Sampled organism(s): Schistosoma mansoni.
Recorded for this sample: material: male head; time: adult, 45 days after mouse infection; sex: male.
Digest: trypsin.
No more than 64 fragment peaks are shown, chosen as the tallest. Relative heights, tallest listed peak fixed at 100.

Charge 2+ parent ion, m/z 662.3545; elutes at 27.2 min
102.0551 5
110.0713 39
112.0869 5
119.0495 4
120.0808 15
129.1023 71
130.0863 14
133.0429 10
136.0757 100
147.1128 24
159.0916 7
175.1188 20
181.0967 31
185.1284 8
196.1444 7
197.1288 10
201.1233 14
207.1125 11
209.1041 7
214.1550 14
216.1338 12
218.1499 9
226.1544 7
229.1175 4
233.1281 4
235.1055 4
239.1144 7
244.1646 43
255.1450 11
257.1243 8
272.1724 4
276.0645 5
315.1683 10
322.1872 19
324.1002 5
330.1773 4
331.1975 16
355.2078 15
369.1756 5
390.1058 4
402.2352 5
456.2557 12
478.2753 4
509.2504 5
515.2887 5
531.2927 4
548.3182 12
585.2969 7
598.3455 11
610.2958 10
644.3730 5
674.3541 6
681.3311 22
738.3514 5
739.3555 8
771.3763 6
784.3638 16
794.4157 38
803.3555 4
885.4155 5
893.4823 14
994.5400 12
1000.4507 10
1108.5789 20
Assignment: SKNTVLATGGYGR
Reliability: firm, 98%
Modifications: none | Molecular formula: C56H94N18O19 | Precursor error: +0.1 ppm | Matched intensity: 35% | Protein: Succinate dehydrogenase [ubiquinone] flavoprotein subunit, mitochondrial (G4LY63) | Protein positions: 232-244 | Observed mass: 1322.694 Da | Order not fixed by the main ion series: S1-K2, G9-G12
Identified fragments: Y immonium at 136.0757, y8 at 794.4157, y7 at 681.3311, y1 at 175.1188, y11 at 1108.5789, b6++ at 322.1872, y9 at 893.4823, b10-H2O++ at 456.2557, b2 at 216.1338, y10 at 994.5400, y6 at 610.2958, int. NTV at 315.1683, y5 at 509.2504, R-NH3 immonium at 112.0869, b3 at 330.1773
Probably co-isolated: YC(cam)DNWETHAK (2+), giving y1 at 147.1128, y2 at 218.1499, b2 at 324.1002, y3 at 355.2078, y5 at 585.2969, y6 at 771.3763, y7 at 885.4155, y8 at 1000.4507